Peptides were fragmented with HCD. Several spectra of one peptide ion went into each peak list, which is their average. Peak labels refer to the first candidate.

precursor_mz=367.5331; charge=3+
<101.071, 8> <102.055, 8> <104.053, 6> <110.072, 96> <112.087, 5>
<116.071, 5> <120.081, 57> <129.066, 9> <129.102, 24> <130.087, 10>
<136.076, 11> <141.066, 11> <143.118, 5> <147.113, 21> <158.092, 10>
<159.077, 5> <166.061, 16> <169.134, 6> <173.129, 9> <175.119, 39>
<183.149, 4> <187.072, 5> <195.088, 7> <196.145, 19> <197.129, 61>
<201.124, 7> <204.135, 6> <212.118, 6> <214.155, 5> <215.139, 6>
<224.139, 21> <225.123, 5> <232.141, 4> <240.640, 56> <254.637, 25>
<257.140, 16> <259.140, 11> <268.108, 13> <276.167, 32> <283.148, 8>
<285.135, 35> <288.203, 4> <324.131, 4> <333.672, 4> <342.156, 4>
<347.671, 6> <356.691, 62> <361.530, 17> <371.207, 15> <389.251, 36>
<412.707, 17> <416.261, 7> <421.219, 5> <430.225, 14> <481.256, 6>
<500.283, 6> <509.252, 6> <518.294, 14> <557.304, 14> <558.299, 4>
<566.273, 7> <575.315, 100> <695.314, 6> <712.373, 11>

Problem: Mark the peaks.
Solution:
y1	175.119
y2	276.167
y3	389.251
y4	518.294
y5	575.315
y6	712.373
y6^2	356.691
y7^2	430.225
y1-NH3	158.092
y2-NH3	259.140
y4-H2O	500.283
y5-H2O	557.304
y7-H2O^2	421.219
b2-H2O	224.139
b2-NH3	225.123
b3-H2O	371.207
b4-NH3	509.252
b4-H2O^2	254.637
b5-NH3	566.273
b5-H2O^2	283.148
b6-NH3	695.314
b6-H2O^2	347.671
a1	101.071
a2	214.155
parent-H2O^3	361.530
internal-GE-CO	159.077
internal-GE	187.072
internal-HG	195.088
internal-LT-H2O	197.129
internal-LT	215.139
internal-FH-CO	257.140
internal-FH	285.135
internal-HGE	324.131
internal-FHG	342.156
E immonium	102.055
H immonium	110.072
R-NH3 immonium	112.087
F immonium	120.081
y5-H2O iso1	558.299

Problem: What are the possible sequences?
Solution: QLFHGELTR, probability 99%